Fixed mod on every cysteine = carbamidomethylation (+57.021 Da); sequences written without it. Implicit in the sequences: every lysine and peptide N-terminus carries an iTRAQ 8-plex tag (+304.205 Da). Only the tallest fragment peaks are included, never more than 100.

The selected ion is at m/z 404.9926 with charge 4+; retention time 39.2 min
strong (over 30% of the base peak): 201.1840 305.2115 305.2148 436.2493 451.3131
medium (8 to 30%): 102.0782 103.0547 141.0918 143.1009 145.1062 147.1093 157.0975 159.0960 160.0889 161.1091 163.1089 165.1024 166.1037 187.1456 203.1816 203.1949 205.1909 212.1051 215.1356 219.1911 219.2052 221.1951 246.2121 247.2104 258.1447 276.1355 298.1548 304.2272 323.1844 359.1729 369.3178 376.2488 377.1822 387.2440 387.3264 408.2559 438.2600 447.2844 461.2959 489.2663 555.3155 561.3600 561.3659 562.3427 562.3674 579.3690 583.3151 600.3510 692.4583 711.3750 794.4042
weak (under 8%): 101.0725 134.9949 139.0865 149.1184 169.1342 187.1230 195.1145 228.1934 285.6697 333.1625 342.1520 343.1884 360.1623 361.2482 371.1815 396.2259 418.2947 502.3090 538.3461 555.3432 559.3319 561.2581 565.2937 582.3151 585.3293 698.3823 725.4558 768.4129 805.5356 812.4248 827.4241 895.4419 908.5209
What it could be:
#1 MFQTLIQK - 99%
Modifications: only the fixed ones; Monoisotopic mass: 1615.9581 Da; Error: -10.4 ppm; Explained intensity: 30%; Cleavages seen: 7 of 7; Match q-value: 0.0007; Neutral mass: 1615.941 Da
Matched peaks: whole tag (305.2115), a1 (408.2559), b1 (436.2493), y1 (451.3131), a2 (555.3155), y2-H2O (561.3600), y2-NH3 (562.3427), y2 (579.3690), b2 (583.3151), y3 (692.4583), b3 (711.3750), b4-H2O (794.4042), y4 (805.5356), b4 (812.4248)

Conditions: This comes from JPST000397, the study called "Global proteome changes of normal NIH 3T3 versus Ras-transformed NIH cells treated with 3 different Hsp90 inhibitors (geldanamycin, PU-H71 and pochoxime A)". Derived from Mus musculus. The enzyme used for digestion was trypsin. The measurements were made on TripleTOF 5600.